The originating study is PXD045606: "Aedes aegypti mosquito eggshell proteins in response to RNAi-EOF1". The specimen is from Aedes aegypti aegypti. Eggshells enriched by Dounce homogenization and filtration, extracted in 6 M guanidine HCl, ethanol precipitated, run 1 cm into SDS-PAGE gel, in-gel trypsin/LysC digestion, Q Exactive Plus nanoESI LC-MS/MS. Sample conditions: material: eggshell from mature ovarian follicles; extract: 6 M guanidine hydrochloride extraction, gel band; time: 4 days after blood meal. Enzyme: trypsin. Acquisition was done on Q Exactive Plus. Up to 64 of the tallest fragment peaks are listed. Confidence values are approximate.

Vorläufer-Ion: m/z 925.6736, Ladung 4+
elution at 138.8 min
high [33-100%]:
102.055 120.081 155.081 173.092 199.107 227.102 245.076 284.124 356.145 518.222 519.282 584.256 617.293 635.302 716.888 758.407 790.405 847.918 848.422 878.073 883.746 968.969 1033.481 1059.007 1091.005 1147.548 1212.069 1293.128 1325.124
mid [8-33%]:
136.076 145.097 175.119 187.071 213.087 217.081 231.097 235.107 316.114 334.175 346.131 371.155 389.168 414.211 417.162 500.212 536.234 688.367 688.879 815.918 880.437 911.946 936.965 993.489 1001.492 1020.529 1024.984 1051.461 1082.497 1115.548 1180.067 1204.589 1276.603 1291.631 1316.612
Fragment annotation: 175.119 is y1 +R | 414.211 is y6^2 | 519.282 is y8^2 +PI | 716.888 is y12^2 | 790.405 is y13^2 +M(ox) | 847.918 is y14^2 +D | 911.946 is y15^2 +Q | 968.969 is y16^2 +N | 1033.481 is y17^2 +E | 1091.005 is y18^2 +D | 1147.548 is y19^2 +I | 1212.069 is y20^2 +E | 1325.124 is y22^2 +PE | 883.746 is y22^3 | 173.092 is b2 +AT | 389.168 is b4 +ES | 536.234 is b5 +F | 635.302 is b6 +V | 1051.461 is b10 | 1020.529 is y8-NH3 | 758.407 is y13-CH4SO^2 | 815.918 is y14-CH4SO^2 | 936.965 is y16-CH4SO^2 | 1001.492 is y17-CH4SO^2 | 1024.984 is y17-NH3^2 | 1059.007 is y18-CH4SO^2 | 1082.497 is y18-NH3^2 | 1115.548 is y19-CH4SO^2 | 1180.067 is y20-CH4SO^2 | 1316.612 is y22-NH3^2 | 155.081 is b2-H2O | 284.124 is b3-H2O | 371.155 is b4-H2O | 518.222 is b5-H2O | 617.293 is b6-H2O | 145.097 is a2 | 187.071 is int AD | 199.107 is int TP | 213.087 is int TE-H2O | 217.081 is int ES | 227.102 is int PE | 231.097 is int TE | 235.107 is int SF | 245.076 is int DE | 316.114 is int ADE | 334.175 is int SFV | 356.145 is int PEE | 417.162 is int ADET | 584.256 is int PEEID | 102.055 is imm. E | 120.081 is imm. F | 136.076 is imm. Y | 848.422 is y14^2+i
Shortlist:
1. ATESFVADETPEEIDENQDM(ox)GPQLPIYEGFRR	0.99
PTMs: oxidation on M20
Elemental formula: C159H239N41O59S
Monoisotopic mass: 3698.6683 Da
Cleavages seen: 17 of 31
Observed mass: 3698.665 Da
Residues the ladder does not order: A1-T2, E3-S4, A7-T10, P11-E12, G21-L24, P25-I26, Y27-R31